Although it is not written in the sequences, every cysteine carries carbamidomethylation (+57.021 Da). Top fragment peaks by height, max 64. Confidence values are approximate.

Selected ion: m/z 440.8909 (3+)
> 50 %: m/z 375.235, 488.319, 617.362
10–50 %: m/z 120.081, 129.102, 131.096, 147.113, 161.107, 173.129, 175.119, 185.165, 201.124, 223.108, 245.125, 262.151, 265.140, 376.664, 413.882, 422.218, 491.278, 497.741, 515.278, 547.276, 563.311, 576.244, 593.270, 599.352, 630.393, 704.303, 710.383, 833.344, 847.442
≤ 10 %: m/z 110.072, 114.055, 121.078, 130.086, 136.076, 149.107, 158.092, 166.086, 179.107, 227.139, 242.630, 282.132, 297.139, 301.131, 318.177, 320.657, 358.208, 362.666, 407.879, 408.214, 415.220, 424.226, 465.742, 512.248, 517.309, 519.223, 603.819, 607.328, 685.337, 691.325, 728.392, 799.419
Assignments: y1 +R at 175.119 | y2 +S at 262.151 | y3 +L at 375.235 | y4 +L at 488.319 | y5 +E at 617.362 | b5 at 519.223 | b6 +G at 576.244 | b7 +Q at 704.303 | b8 +E at 833.344 | y1-NH3 at 158.092 | y2-NH3 at 245.125 | y3-NH3 at 358.208 | y5-H2O at 599.352 | y6-NH3 at 728.392 | b6-CH4SO at 512.248 | int(LS-CO) at 173.129 | int(LS) at 201.124
Sequences that fit:
* M(+15.99)GKDAGQELLSR - almost certain, 99%
Chemical formula: C53H93N17O20S
Precursor mass error: +0.4 ppm
Explained intensity: 46%
Bond coverage: 7 of 11
From protein: Porphobilinogen deaminase, chloroplastic (HEMC, Q43316)
Measured neutral mass: 1319.651 Da
Order not shown by the fragments: M1-A5

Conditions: Sample origin: Arabidopsis thaliana. Sample conditions: material: aerial parts; treatment: wind 4 m/s for 5 min; genotype: MKK1-TurboID transgenic. The data come from Orbitrap Fusion Lumos.